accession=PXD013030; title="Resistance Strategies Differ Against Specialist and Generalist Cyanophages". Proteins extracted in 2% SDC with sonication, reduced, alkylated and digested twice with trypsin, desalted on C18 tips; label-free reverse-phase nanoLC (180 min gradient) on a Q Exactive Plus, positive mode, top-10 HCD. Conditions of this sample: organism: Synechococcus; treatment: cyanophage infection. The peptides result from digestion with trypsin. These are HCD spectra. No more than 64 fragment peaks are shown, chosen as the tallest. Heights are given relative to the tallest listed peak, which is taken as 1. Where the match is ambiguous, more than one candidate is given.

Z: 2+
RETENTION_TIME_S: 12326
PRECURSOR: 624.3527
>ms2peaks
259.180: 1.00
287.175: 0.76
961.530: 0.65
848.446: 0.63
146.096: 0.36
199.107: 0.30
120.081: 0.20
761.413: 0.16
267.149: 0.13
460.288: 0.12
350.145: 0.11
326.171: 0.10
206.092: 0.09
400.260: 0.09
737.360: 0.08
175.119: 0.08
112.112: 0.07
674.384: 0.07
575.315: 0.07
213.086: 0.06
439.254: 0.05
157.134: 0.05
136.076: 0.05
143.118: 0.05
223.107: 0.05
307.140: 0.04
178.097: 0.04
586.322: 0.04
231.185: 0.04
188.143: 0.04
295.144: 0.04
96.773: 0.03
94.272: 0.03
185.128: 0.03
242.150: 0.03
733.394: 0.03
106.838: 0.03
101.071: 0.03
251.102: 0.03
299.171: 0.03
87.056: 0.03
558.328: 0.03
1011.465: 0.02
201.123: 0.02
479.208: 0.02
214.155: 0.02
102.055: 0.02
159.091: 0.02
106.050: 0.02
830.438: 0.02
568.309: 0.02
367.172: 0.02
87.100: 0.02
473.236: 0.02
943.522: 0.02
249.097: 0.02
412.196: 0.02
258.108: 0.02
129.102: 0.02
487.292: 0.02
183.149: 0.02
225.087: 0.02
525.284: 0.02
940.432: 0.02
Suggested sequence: [+26.0157]-IFISSVDSVVR (0.75); alternatively another sequence or form (0.25)
Annotation:
- y1, 175.119
- y4, 460.288
- y5, 575.315
- y6, 674.384
- y7, 761.413
- y8, 848.446
- y9, 961.530
- b2, 287.175
- b3, 400.260
- b4, 487.292
- y8-H2O, 830.438
- y9-H2O, 943.522
- a1, 112.112
- a2, 259.180
- internal-IS, 201.123
- imm F, 120.081